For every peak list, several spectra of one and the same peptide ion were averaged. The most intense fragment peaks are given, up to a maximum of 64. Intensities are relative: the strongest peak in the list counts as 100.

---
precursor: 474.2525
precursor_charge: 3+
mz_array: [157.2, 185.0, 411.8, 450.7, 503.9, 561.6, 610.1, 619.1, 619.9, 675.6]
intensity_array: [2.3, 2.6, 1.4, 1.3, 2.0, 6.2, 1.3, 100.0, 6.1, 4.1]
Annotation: {"503.9": "y9²⁺", "561.6": "y10²⁺ +D", "619.1": "y11²⁺ +D", "675.6": "y12²⁺ +L", "185.0": "b2 +AL"}
Proposed sequence: ALDDAIASVDKFR
Confidence in the match: secure
Close rivals: none
Backbone bonds with an ion: 4 of 12 | Source protein: Flagellin (fliC, P04949) | Position in protein: 413-425

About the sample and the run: Species: Escherichia coli. Peptide fragmentation: CID. The fragment scans are low resolution (about ±0.5 m/z).